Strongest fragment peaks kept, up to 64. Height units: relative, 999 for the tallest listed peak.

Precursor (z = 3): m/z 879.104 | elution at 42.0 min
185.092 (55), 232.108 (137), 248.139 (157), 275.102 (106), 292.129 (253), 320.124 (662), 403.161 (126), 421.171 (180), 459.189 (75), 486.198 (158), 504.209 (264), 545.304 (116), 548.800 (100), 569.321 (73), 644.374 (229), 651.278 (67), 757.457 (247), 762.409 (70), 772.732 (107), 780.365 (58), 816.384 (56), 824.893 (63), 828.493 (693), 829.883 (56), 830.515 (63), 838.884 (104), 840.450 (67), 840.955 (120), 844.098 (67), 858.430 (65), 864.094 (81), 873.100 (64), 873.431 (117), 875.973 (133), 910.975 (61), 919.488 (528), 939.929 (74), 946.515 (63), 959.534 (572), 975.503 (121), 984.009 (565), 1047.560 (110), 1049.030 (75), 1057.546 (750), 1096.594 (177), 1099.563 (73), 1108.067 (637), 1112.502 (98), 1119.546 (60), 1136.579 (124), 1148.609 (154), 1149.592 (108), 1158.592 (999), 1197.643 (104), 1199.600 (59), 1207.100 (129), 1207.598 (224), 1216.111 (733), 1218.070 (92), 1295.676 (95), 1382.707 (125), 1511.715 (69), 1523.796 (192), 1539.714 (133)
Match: (+57.02)-FDTTFESARPTQTHMALVQLER, 85%; or anything else, 15%
Modifications: carbamidomethylation on the N-terminus; Chemical formula: C114H179N33O37S; Explained intensity: 83%; Bond coverage: 16 of 21; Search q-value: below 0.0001; Neutral mass: 2634.290 Da; Order taken from the database: P10-Q12, Q19-R22
Ion assignments:
292.129	a2
320.124	b2
403.161	b3-H2O
421.171	b3
504.209	b4-H2O
545.304	y4
548.800	y9++
644.374	y5
651.278	b5-H2O
757.457	y6
762.409	y13++
772.732	y20+++
828.493	y7
829.883	b14-H2O++
838.884	b14++
840.450	y14++
840.955	y14++ isotope
873.100	precursor-H2O+++
873.431	precursor-NH3+++
875.973	y15++
910.975	y16-NH3++
919.488	y16++
939.929	b16++
959.534	y8
975.503	y17-NH3++
984.009	y17++
1049.030	y18-NH3++
1057.546	y18++
1096.594	y9
1099.563	y19-NH3++
1108.067	y19++
1112.502	b9
1149.592	y20-H2O++
1158.592	y20++
1197.643	y10
1207.100	y21-H2O++
1207.598	y21-NH3++
1216.111	y21++
1511.715	a13
1523.796	y13
1539.714	b13

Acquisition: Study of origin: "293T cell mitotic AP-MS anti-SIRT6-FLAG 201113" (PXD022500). The origin of the sample is Homo sapiens. Recorded for this sample: strain: HEK293T; material: cells; treatment: paclitaxel (mitotic arrest); time: mitosis; medium: DMEM with 10% fetal bovine serum; extract: anti-FLAG immunoprecipitation, in-gel digest. The proteins had been digested by trypsin. Acquisition: HCD on Q Exactive HF.